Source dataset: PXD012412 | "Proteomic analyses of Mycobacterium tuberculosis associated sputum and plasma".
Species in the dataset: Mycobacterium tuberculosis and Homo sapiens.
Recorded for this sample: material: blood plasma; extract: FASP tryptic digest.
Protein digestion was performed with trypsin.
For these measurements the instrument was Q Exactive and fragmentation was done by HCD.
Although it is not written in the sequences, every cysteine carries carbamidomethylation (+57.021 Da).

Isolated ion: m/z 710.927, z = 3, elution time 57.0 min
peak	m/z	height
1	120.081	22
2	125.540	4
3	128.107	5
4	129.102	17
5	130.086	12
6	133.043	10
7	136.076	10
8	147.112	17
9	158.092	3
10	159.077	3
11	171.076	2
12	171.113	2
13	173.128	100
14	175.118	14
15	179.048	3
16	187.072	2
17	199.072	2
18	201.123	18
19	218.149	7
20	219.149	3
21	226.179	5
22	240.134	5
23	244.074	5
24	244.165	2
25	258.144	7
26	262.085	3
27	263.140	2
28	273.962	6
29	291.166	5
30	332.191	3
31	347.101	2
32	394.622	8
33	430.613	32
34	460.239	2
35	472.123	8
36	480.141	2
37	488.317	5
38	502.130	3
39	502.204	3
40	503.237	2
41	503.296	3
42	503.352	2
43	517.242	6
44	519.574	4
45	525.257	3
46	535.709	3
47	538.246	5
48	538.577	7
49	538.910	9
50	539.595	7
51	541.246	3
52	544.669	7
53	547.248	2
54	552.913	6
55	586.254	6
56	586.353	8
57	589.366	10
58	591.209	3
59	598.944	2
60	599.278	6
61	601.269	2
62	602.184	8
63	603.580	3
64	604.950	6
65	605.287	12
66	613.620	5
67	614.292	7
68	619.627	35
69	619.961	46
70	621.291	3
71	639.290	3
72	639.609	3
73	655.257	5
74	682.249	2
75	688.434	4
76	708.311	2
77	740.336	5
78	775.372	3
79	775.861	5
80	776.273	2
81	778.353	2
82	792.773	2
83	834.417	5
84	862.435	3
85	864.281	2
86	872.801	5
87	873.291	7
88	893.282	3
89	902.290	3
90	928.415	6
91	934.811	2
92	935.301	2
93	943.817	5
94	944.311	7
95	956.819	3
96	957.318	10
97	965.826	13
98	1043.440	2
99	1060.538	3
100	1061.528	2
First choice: SLGECCDVEDSTTCFNAK with a calcium ion in place of two protons (+37.947 Da); the site is not settled
Match confidence: 0.90
Other possibilities: none close
Protein: Vitamin D-binding protein (GC, P02774)
Protein positions: 371-388
Species: Homo sapiens
Ions assigned:
immonium F: 120.081
y1-H2O: 129.102
y1-NH3: 130.086
immonium C(cam): 133.043
y1: 147.112
a2: 173.128
b2: 201.123
y2: 218.149
y4^2: 240.134
b3: 258.144
y3: 332.191
GEC internal: 347.101
y5: 639.290
y6: 740.336
y14-NH3^2: 864.281
y14^2: 872.801
y8: 928.415
y16-H2O^2: 956.819
y16-NH3^2: 957.318
y16^2: 965.826
y9: 1043.440